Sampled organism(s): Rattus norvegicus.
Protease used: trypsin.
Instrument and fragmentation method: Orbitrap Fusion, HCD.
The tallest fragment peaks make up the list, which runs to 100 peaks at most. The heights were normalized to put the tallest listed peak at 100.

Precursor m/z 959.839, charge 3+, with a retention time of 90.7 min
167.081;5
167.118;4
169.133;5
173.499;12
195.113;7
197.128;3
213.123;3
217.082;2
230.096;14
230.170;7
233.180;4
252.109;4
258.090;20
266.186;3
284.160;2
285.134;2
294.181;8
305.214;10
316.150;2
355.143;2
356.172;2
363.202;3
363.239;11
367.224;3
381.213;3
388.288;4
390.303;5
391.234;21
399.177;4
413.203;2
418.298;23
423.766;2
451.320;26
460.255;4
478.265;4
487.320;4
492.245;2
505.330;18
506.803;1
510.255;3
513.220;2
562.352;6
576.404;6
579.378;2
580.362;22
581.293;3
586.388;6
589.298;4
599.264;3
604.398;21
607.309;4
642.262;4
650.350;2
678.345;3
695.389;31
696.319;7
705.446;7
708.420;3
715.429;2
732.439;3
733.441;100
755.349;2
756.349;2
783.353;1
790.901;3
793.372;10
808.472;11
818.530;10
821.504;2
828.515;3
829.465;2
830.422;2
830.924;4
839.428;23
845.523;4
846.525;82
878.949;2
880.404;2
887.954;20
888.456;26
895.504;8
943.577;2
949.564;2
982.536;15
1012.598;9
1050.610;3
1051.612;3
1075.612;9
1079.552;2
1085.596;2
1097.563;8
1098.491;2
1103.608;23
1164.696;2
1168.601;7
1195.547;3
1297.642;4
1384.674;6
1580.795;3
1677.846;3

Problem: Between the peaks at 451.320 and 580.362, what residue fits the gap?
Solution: A residue mass of 129.043, that of glutamate (E), matches the observed gap of 129.042.

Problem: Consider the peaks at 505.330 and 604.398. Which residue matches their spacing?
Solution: Observed difference: 99.068. Matching residue: valine (V). Residue mass: 99.068.

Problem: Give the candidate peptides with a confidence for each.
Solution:
* (+304.21)-LSVEIPC(+57.02)PPPVSEADSSIDEK(+304.21) (0.99)

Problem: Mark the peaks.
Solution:
mz,ion
733.441,b4
846.525,b5
695.389,y3
451.320,y1
888.456,y14(2+) 13C
1103.608,b7
418.298,b1
839.428,y13(2+)
580.362,y2
391.234,int. PPPV
604.398,b3
887.954,y14(2+)
258.090,int. PC(+57.02)
505.330,b2
982.536,y6
230.096,int. PC(+57.02)-CO
808.472,y4
305.214,tag ion
818.530,a5
1075.612,a7
895.504,y5
294.181,int. PPV
1097.563,y7
705.446,a4
1168.601,y8
195.113,int. PP
586.388,b3-H2O
562.352,y2-H2O
1384.674,y10
576.404,a3
390.303,a1
169.133,int. PV-CO
167.118,int. PP-CO
478.265,int. PPPVS
607.309,int. PPPVSE
830.924,y13-H2O(2+) 13C
487.320,b2-H2O
1297.642,y9
1580.795,y12
381.213,int. PPVS
510.255,int. PPVSE
599.264,int. PVSEAD
828.515,b5-H2O
790.901,y12(2+)
1677.846,y13
581.293,int. PPVSEA
197.128,int. PV
943.577,b6
878.949,y14-H2O(2+)
1085.596,b7-H2O
413.203,int. PVSE
830.422,y13-H2O(2+)
217.082,int. SE
355.143,int. PC(+57.02)P
1079.552,y7-H2O
715.429,b4-H2O
284.160,int. PVS
316.150,int. SVE

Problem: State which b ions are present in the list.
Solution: b1, b2, b3, b4, b5, b6 and b7.

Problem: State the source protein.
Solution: Microtubule-associated protein 2 (Map2, P15146), residues 1176 to 1196.

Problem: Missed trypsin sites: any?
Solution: No.

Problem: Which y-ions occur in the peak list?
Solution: y1, y2, y3, y4, y5, y6, y7, y8, y9, y10, y12, y13 and y14.